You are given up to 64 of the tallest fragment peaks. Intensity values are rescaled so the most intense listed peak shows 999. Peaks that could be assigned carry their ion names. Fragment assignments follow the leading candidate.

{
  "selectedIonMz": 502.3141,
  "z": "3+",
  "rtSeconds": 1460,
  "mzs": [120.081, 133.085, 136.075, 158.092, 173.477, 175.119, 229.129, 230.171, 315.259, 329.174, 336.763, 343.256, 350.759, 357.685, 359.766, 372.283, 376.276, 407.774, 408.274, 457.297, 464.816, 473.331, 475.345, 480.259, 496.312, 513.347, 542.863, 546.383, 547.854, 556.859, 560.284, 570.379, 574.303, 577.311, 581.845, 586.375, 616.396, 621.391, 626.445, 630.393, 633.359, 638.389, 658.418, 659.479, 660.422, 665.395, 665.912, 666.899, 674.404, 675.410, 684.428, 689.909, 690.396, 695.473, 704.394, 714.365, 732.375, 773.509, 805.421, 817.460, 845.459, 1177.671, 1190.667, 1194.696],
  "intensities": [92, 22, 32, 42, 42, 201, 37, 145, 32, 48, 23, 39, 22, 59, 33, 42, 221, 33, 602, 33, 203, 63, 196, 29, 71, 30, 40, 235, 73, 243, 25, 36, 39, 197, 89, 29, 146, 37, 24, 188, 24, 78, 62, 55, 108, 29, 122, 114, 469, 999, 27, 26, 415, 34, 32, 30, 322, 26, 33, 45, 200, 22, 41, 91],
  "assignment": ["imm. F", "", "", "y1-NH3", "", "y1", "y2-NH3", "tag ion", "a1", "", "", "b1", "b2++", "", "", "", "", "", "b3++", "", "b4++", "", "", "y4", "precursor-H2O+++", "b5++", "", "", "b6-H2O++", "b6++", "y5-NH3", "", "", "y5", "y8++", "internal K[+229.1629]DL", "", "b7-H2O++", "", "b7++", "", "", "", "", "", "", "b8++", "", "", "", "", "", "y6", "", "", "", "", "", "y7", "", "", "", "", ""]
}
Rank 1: [+229.1629]-LK[+229.1629]DLPSFAR (secure)
Modified residues: a TMT 6/10/11-plex tag on the N-terminus and a TMT 6/10/11-plex tag on K2
Molecular formula: C64[13C]8H119N15[15N]2O17
Calculated mass: 1503.9179 Da
Error: +1.7 ppm
Share of listed intensity explained: 42%
Bond coverage: 8 of 8
Protein's organism: Chlamydomonas reinhardtii
Order taken from the database: none

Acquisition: In terms of species, the sample is from Chlamydomonas reinhardtii. The protease here was trypsin. How were the spectra acquired? On Orbitrap Fusion, using HCD.